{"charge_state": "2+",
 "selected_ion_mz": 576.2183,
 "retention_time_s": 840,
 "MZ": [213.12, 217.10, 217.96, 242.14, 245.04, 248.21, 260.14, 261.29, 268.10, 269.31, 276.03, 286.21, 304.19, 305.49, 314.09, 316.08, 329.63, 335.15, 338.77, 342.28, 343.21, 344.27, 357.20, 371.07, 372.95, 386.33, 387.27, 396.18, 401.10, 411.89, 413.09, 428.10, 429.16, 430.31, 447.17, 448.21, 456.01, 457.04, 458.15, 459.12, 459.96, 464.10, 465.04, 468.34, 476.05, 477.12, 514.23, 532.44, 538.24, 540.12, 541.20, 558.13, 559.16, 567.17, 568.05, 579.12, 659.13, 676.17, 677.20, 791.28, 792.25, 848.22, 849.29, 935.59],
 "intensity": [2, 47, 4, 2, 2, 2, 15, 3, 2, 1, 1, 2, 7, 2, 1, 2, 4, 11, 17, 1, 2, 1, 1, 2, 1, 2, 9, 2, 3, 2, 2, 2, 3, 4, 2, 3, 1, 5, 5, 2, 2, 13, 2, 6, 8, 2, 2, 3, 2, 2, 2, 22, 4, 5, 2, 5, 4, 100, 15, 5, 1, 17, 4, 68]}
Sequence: SESGDPDEC(+57.02)R (confidence 99%)
Chemical formula: C42H66N14O22S | Calculated mass: 1150.4197 Da | Mass error: +2.1 ppm | Explained intensity: 59% | Cleavages seen: 7 of 9 | Order not shown by the fragments: S1-E2, C9-R10
Annotation: b2 = 217.10, b3 = 304.19, y2 = 335.15, y5++ = 338.77, b4-H2O = 343.21, y6-H2O++ = 387.27, y6++ = 396.18, a5 = 448.21, b5-H2O = 458.15, y3 = 464.10, y3 isotope = 465.04, b5 = 476.05, b5 isotope = 477.12, precursor-H2O++ = 567.17, y4 = 579.12, y5-NH3 = 659.13, y5 = 676.17, y5 isotope = 677.20, y6 = 791.28, y6 isotope = 792.25, y7 = 848.22, y7 isotope = 849.29

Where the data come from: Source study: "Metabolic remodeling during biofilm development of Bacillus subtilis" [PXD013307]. Source species: Bacillus subtilis subsp. subtilis NCIB 3610 = ATCC 6051 = DSM 10. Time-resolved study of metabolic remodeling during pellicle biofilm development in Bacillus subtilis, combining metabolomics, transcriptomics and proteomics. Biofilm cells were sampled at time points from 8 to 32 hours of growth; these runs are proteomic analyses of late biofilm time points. Recorded for this sample: strain: NCIB 3610; material: pellicle biofilm cells; time: 32 h. Protein cleavage by trypsin. Fragmentation method: HCD. Fragment masses are of low resolution, good to about 0.5 m/z.